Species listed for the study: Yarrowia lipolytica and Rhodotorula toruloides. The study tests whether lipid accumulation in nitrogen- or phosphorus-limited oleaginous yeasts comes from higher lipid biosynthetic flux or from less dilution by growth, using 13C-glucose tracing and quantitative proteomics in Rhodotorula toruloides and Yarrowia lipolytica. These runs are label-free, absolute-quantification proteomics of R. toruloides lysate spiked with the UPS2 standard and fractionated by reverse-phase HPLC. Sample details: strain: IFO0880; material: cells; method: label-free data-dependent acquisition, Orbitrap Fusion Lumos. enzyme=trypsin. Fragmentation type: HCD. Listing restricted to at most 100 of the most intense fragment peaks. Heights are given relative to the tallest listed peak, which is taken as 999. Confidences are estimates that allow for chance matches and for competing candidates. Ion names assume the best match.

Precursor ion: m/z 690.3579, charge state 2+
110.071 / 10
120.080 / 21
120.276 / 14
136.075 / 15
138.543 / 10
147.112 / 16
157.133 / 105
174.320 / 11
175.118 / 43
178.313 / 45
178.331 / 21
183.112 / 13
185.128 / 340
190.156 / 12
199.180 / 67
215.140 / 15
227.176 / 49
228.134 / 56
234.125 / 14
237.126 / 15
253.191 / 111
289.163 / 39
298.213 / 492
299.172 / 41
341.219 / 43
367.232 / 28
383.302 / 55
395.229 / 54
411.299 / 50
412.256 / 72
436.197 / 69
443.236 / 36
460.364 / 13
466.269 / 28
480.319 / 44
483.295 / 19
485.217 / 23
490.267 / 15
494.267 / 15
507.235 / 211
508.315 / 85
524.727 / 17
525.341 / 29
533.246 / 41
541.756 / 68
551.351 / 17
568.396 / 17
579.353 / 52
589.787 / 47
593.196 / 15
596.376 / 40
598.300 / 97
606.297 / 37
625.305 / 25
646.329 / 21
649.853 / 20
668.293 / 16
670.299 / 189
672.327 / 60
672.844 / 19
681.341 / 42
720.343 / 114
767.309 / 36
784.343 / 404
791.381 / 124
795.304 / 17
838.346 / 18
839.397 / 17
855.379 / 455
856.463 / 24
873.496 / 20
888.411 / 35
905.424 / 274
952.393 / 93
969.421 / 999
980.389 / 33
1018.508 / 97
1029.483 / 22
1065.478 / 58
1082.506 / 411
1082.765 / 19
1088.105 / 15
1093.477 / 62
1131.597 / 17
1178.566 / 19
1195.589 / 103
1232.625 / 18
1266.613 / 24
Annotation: y8+ 969.421; b3+ 298.213; y7+ 855.379; y9+ 1082.506; y6+ 784.343; b2+ 185.128; y8-CH4SO+ 905.424; y4+ 507.235; y5+ 670.299; y7-CH4SO+ 791.381; y6-CH4SO+ 720.343; a2+ 157.133; y10+ 1195.589; y10++ 598.300; y9-CH4SO+ 1018.508; y8-NH3+ 952.393; b5-NH3+ 508.315; internal ALLN 412.256; y3+ 436.197; y9++ 541.756; internal LL-CO 199.180; y9-NH3+ 1065.478; internal LN 228.134; a4+ 383.302; b6-NH3+ 579.353; b4+ 411.299; internal LL 227.176; y10-NH3++ 589.787; y1+ 175.118; internal LLN 341.219; y9-NH3++ 533.246; internal LNA 299.172; b6+ 596.376; y2+ 289.163; y5-CH4SO+ 606.297; y6-NH3+ 767.309; y4-CH4SO+ 443.236; b5+ 525.341; y11-NH3++ 625.305; b8-NH3+ 856.463; y8++ 485.217; y10-NH3+ 1178.566; y7-NH3+ 838.346; y10-CH4SO+ 1131.597; imm Y 136.075
Candidate peptides:
* LALLNANYAM[+15.9949]NR (confidence 0.99)
Mods: oxidation on M10
Chemical formula: C59H98N18O18S
Calculated monoisotopic mass: 1378.7027 Da
Mass error: -1.1 ppm
Share of listed intensity explained: 84%
Backbone bonds with an ion: 10 of 11
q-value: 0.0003
Precursor neutral mass: 1378.701 Da